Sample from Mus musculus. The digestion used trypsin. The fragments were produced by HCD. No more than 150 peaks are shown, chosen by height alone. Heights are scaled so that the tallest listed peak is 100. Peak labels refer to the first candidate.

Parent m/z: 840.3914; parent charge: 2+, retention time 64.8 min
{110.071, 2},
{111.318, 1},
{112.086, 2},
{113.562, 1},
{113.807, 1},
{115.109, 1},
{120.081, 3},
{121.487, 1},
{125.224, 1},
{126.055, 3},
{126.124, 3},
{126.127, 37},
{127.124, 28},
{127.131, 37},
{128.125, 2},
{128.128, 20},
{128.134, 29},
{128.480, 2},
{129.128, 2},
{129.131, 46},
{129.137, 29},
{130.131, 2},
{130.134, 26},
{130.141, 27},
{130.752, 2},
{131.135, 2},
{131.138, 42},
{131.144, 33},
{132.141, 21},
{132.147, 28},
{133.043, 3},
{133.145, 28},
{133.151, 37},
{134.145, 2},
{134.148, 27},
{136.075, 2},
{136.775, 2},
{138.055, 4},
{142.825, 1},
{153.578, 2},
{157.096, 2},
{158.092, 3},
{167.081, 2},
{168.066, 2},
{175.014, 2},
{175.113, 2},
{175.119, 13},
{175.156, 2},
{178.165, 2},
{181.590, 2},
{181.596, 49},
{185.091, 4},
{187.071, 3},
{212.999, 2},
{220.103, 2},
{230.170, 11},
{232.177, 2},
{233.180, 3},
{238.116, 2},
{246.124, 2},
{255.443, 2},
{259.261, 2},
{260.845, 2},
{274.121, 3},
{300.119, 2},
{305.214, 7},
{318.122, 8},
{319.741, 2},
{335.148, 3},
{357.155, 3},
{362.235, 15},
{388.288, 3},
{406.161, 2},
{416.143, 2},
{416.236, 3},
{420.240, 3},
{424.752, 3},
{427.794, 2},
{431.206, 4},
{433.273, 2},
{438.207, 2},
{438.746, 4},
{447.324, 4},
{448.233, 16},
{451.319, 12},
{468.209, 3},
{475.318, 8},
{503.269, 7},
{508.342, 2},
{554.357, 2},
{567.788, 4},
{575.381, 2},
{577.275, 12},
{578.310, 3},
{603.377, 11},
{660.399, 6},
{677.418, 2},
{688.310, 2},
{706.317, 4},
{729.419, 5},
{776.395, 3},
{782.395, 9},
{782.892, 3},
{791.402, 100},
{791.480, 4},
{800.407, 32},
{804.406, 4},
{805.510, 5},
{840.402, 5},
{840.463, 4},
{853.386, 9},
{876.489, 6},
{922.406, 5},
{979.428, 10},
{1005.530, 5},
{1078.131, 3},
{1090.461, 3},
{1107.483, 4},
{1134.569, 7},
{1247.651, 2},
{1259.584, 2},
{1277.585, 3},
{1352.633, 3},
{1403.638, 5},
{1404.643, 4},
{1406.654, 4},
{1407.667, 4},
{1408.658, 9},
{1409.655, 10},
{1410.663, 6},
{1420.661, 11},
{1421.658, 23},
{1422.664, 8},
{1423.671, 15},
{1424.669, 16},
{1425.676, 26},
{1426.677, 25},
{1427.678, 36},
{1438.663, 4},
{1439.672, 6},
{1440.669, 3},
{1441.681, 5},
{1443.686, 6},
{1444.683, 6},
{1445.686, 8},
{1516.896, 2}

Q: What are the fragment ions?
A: 175.119 -> y1, 335.148 -> y2, 448.233 -> y3, 577.275 -> y4, 706.317 -> y5, 853.386 -> y6, 362.235 -> b1, 475.318 -> b2, 603.377 -> b3, 660.399 -> b4, 158.092 -> y1-NH3, 318.122 -> y2-NH3, 431.206 -> y3-NH3, 688.310 -> y5-H2O, 922.406 -> y7-H3PO4, 979.428 -> y8-H3PO4, 1107.483 -> y9-H3PO4, 729.419 -> b5-H3PO4, 876.489 -> b6-H3PO4, 1005.530 -> b7-H3PO4, 1134.569 -> b8-H3PO4, 1247.651 -> b9-H3PO4, 447.324 -> a2, 575.381 -> a3, 791.402 -> parent-H3PO4++, 406.161 -> internal-FEE, 112.086 -> Imm-R-NH3, 120.081 -> Imm-F, 133.043 -> Imm-C(cam), 305.214 -> cleaved tag, 126.124 -> reporter, 126.127 -> reporter, 127.124 -> reporter, 127.131 -> reporter, 128.125 -> reporter, 128.128 -> reporter, 128.134 -> reporter, 129.128 -> reporter, 129.131 -> reporter, 129.137 -> reporter, 130.131 -> reporter, 130.134 -> reporter, 130.141 -> reporter, 131.135 -> reporter, 131.138 -> reporter, 131.144 -> reporter, 132.141 -> reporter, 132.147 -> reporter, 133.145 -> reporter, 133.151 -> reporter, 134.145 -> reporter, 134.148 -> reporter

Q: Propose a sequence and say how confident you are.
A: [TMTpro]-GLQGS[Phospho]FEELC[Carbamidomethyl]R - 0.99

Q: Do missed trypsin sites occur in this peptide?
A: None were missed.

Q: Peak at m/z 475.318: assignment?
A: m/z 475.318 corresponds to b2, i.e. the first 2 residues (GL), charge 1+.

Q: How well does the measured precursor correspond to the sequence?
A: Calc. m/z 840.3928, error -1.7 ppm.